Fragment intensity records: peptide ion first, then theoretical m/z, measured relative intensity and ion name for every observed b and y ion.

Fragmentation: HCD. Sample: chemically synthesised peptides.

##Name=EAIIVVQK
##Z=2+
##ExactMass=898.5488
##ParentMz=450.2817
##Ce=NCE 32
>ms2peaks
147.113 / 32 y1
201.087 / 23 b2
275.171 / 24 y2
293.700 / 7 y5²⁺
314.171 / 5 b3
374.240 / 47 y3
473.308 / 100 y4
586.392 / 72 y5
699.476 / 25 y6

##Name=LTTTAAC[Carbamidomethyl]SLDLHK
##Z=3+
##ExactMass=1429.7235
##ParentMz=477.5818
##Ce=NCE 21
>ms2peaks
147.113 / 3 y1
199.132 / 1 y3²⁺
215.139 / 26 b2
256.645 / 1 y4²⁺
284.172 / 2 y2
313.187 / 1 y5²⁺
316.187 / 1 b3
356.703 / 1 y6²⁺
397.256 / 2 y3
417.234 / 1 b4
436.718 / 3 y7²⁺
472.237 / 8 y8²⁺
488.271 / 1 b5
507.755 / 13 y9²⁺
512.283 / 4 y4
558.279 / 18 y10²⁺
608.803 / 100 y11²⁺
625.367 / 2 y5
642.816 / 1 b12²⁺
659.327 / 36 y12²⁺
712.399 / 5 y6
806.371 / 1 b8
872.429 / 4 y7
943.467 / 3 y8
1014.504 / 3 y9
1034.482 / 1 b10
1115.551 / 1 y10

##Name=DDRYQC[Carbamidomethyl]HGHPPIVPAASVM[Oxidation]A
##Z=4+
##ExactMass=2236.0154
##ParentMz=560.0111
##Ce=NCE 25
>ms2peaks
237.090 / 49 y2
336.159 / 4 y3
492.886 / 26 b12³⁺
525.909 / 21 b13³⁺
581.939 / 24 b15³⁺
585.231 / 23 b9²⁺
605.618 / 17 b16³⁺
634.629 / 14 b17³⁺
662.318 / 10 y7
738.826 / 19 b12²⁺
780.377 / 4 y15²⁺
788.360 / 100 b13²⁺
872.405 / 11 b15²⁺
907.923 / 15 b16²⁺
951.439 / 15 b17²⁺
1169.454 / 6 b9

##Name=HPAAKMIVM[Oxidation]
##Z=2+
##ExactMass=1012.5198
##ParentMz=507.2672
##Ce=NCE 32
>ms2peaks
166.053 / 100 y1
235.119 / 48 b2
265.122 / 34 y2
375.210 / 7 b7²⁺
377.193 / 3 b4
378.206 / 3 y3
424.744 / 3 b8²⁺
438.738 / 41 y8²⁺
505.288 / 4 b5
509.246 / 6 y4
636.329 / 6 b6
637.341 / 9 y5
708.378 / 14 y6
749.413 / 11 b7
779.415 / 21 y7
848.481 / 6 b8
876.468 / 42 y8

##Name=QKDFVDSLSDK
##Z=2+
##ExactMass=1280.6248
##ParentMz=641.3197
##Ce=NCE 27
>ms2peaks
147.113 / 29 y1
257.161 / 4 b2
262.140 / 14 y2
349.172 / 25 y3
372.188 / 7 b3
462.256 / 8 y4
519.256 / 2 b4
549.288 / 46 y5
568.267 / 4 b10²⁺
577.290 / 23 y10²⁺
618.325 / 2 b5
664.315 / 74 y6
733.352 / 4 b6
763.383 / 48 y7
910.452 / 36 y8
933.468 / 2 b8
1025.479 / 100 y9
1153.573 / 7 y10

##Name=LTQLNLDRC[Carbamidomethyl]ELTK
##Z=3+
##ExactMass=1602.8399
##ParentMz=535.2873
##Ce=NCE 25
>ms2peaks
147.113 / 3 y1
215.139 / 15 b2
248.160 / 3 y2
403.713 / 2 y6²⁺
461.227 / 1 y7²⁺
517.769 / 1 y8²⁺
574.790 / 14 y9²⁺
622.309 / 1 b10²⁺
631.332 / 34 y10²⁺
695.361 / 100 y11²⁺
745.885 / 74 y12²⁺
806.419 / 1 y6
1148.573 / 1 y9
1243.610 / 1 b10

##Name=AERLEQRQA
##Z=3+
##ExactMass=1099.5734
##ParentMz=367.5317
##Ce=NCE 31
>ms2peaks
201.087 / 38 b2
357.188 / 38 b3
442.241 / 58 b7²⁺
450.754 / 79 y7²⁺
515.275 / 100 y8²⁺
744.400 / 36 y6

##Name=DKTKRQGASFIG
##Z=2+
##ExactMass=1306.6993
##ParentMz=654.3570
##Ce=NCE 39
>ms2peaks
189.123 / 67 y2
244.129 / 42 b2
345.177 / 20 b3
407.730 / 9 b7²⁺
443.249 / 12 b8²⁺
473.272 / 8 b4
486.765 / 56 b9²⁺
551.282 / 47 y6
560.299 / 100 b10²⁺
596.844 / 9 y11²⁺
616.841 / 23 b11²⁺
629.373 / 16 b5
757.432 / 14 b6
814.453 / 12 b7
835.442 / 20 y8
885.490 / 30 b8
963.537 / 31 y9
972.522 / 33 b9
1064.585 / 60 y10
1119.591 / 60 b10

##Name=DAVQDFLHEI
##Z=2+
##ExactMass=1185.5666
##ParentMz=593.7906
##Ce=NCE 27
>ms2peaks
132.102 / 5 y1
187.071 / 100 b2
261.145 / 3 y2
286.140 / 40 b3
329.682 / 3 y5²⁺
398.203 / 54 y3
414.198 / 6 b4
451.224 / 15 y7²⁺
500.759 / 25 y8²⁺
511.287 / 19 y4
529.225 / 3 b5
658.356 / 22 y5
773.383 / 90 y6
901.441 / 99 y7
926.437 / 3 b8
1000.510 / 27 y8
1055.479 / 4 b9

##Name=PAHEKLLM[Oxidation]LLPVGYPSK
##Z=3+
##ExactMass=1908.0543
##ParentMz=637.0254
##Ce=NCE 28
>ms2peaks
147.113 / 6 y1
169.097 / 5 b2
234.145 / 5 y2
306.156 / 4 b3
331.198 / 35 y3
338.692 / 1 b6²⁺
374.205 / 26 y7²⁺
395.235 / 3 b7²⁺
430.747 / 1 y8²⁺
435.199 / 5 b4
468.752 / 14 b8²⁺
487.289 / 1 y9²⁺
525.294 / 43 b9²⁺
551.282 / 12 y5
563.294 / 3 b5
581.836 / 22 b10²⁺
630.363 / 1 b11²⁺
650.351 / 5 y6
676.378 / 4 b6
708.408 / 1 b13²⁺
747.404 / 100 y7
789.462 / 6 b7
789.939 / 1 b14²⁺
802.460 / 1 y14²⁺
860.488 / 7 y8
870.990 / 3 y15²⁺
906.508 / 2 y16²⁺
936.497 / 3 b8
973.572 / 4 y9
1049.581 / 3 b9
1120.607 / 1 y10
1162.665 / 4 b10

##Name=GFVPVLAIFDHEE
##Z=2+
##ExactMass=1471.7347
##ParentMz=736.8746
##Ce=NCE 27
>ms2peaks
148.060 / 1 y1
205.097 / 57 b2
277.103 / 1 y2
304.166 / 21 b3
395.174 / 1 y6²⁺
401.218 / 4 b4
414.162 / 8 y3
487.235 / 1 y8²⁺
500.287 / 2 b5
529.189 / 8 y4
536.769 / 1 y9²⁺
585.295 / 100 y10²⁺
613.371 / 3 b6
634.830 / 11 y11²⁺
676.257 / 17 y5
684.408 / 2 b7
789.341 / 14 y6
797.492 / 1 b8
860.378 / 21 y7
973.463 / 28 y8
1072.531 / 6 y9
1169.584 / 67 y10
1268.652 / 2 y11

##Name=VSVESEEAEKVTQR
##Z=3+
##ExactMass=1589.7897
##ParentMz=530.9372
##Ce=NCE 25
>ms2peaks
175.119 / 1 y1
187.108 / 24 b2
286.176 / 1 b3
303.178 / 1 y2
316.198 / 1 y5²⁺
380.719 / 1 y6²⁺
404.225 / 2 y3
415.219 / 2 b4
416.238 / 1 y7²⁺
480.759 / 2 y8²⁺
502.251 / 1 b5
503.294 / 2 y4
545.280 / 3 y9²⁺
588.796 / 32 y10²⁺
594.293 / 1 b11²⁺
631.293 / 1 b6
631.389 / 2 y5
644.817 / 4 b12²⁺
653.318 / 65 y11²⁺
702.852 / 100 y12²⁺
746.368 / 98 y13²⁺
760.431 / 1 y6
831.373 / 1 b8
831.468 / 1 y7
960.511 / 1 y8
1088.511 / 1 b10
1089.553 / 1 y9
1176.585 / 1 y10
1305.628 / 1 y11